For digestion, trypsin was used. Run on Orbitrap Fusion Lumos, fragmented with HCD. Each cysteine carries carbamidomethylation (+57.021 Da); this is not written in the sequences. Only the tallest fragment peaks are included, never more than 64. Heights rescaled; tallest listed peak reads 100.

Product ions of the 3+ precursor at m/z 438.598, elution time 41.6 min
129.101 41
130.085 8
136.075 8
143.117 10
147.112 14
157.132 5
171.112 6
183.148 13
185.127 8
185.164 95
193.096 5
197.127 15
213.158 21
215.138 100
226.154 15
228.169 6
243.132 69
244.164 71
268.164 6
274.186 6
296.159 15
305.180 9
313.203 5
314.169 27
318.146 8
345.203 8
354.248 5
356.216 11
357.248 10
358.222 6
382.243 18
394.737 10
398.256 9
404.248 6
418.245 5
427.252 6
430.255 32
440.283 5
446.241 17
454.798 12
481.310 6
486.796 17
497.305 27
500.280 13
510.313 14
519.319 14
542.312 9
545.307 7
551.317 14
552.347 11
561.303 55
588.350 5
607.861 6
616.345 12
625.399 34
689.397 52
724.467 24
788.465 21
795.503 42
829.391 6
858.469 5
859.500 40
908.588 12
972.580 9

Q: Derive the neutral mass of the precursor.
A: The expression (m/z − 1.00728) × 3 evaluates to 1312.772 Da.

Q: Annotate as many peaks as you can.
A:
147.11 y1 +K
244.16 y2 +P
357.25 y3 +L
561.30 y5 +GM[+15.9949]
689.40 y6 +K
345.20 y6^2
788.47 y7 +V
394.74 y7^2
859.50 y8 +A
430.26 y8^2
972.58 y9 +I
486.80 y9^2
551.32 y10^2 +E
607.86 y11^2 +I
213.16 b2 +VI
129.10 y1-18
130.09 y1-17
226.15 y2-18
440.28 y4-64
497.31 y5-64
625.40 y6-64
313.20 y6-64^2
724.47 y7-64
795.50 y8-64
398.26 y8-64^2
908.59 y9-64
454.80 y9-64^2
519.32 y10-64^2
542.31 y10-18^2
185.16 a2
143.12 internal AV-28
157.13 internal IA-28
171.11 internal AV
185.13 internal IA
215.14 internal IE-28
228.17 internal VK
243.13 internal IE
296.16 internal EIA-18
314.17 internal EIA
318.15 internal GM[+15.9949]L
356.22 internal IEI
427.25 internal IEIA
446.24 internal KGM[+15.9949]L

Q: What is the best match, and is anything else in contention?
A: VIEIAVKGM[+15.9949]LPK - 99%

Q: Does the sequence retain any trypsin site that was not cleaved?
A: 1 in total, after K7.